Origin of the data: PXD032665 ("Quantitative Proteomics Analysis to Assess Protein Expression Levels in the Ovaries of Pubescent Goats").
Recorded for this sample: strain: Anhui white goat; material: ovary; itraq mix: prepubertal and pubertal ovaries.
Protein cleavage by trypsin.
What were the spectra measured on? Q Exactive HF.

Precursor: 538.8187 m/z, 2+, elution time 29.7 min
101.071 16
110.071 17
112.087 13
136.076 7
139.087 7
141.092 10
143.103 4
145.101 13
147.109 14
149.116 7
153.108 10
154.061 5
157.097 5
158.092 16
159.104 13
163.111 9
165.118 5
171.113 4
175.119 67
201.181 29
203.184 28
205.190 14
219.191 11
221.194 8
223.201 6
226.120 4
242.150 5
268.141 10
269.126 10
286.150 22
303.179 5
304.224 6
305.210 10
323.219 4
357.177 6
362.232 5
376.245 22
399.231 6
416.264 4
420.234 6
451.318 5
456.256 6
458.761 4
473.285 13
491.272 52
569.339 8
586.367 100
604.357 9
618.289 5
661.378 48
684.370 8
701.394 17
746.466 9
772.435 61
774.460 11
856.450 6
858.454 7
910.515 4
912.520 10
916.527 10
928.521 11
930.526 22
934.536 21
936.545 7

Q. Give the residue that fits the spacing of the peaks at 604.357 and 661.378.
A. The interval measures 57.021 and matches glycine (G), residue mass 57.021.

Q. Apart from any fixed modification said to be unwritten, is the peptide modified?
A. Yes. Mods: an iTRAQ 8-plex tag on the N-terminus.

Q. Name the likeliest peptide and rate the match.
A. [iTRAQ8plex]-ADLGLQR
Confidence: 99%

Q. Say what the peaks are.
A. 101.071 Q immonium; 112.087 R-NH3 immonium; 158.092 y1-NH3; 171.113 internal-LG; 175.119 y1; 242.150 internal-LQ; 286.150 y2-NH3; 303.179 y2; 305.210 intact tag; 376.245 b1; 399.231 y3-NH3; 416.264 y3; 456.256 y4-NH3; 473.285 y4; 491.272 b2; 569.339 y5-NH3; 586.367 y5; 604.357 b3; 661.378 b4; 684.370 y6-NH3; 701.394 y6; 746.466 a5; 774.460 b5

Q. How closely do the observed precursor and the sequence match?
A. -6.0 ppm, based on a calculated m/z of 538.8219.

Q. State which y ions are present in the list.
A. y1, y2, y3, y4, y5 and y6.

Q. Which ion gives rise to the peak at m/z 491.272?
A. The signal at m/z 491.272 corresponds to b2, namely the first 2 residues (AD), charge 1+.

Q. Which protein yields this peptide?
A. Unconventional myosin-Id (A0A8C2RX76), residues 815 to 821 (shared; other genes: 2).